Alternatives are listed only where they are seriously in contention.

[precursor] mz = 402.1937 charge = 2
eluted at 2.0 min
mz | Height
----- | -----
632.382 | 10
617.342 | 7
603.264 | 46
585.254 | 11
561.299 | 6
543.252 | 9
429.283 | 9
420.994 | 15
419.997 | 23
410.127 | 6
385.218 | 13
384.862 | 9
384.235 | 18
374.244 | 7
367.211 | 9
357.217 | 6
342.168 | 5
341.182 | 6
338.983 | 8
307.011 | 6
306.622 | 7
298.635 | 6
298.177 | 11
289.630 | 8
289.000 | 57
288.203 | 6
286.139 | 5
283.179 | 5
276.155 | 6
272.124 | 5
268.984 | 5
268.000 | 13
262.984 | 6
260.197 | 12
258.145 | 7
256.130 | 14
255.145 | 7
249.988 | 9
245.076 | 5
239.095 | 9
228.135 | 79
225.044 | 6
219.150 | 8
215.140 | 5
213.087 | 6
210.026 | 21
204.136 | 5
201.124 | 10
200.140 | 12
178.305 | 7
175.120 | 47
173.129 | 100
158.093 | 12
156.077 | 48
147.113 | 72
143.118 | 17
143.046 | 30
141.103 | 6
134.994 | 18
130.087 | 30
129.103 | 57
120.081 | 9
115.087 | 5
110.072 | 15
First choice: SLEDDPK - 15% / SIEDDPK - 15%
The sequence fits with Ile and with Leu.
Measured neutral mass: 802.373 Da
Ions assigned, assuming the first: 173.129 a_2 | 147.113 y_1 | 129.103 y_1-H2O | 603.264 y_5 | 130.087 y_1-NH3 | 585.254 y_5-H2O | 201.124 b_2 | 341.182 y_3-H2O | 342.168 y_3-NH3

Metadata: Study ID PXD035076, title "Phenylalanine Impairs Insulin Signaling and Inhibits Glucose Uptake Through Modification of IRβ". Derived from Homo sapiens. Recorded for this sample: strain: HepG2; material: cells; genotype: ectopic expression of FLAG-tagged insulin receptor; extract: anti-FLAG immunoprecipitation of insulin receptor, on-bead trypsin digest. Digestion of the proteins employed trypsin. MS/MS on Orbitrap Fusion Lumos, fragmentation by HCD.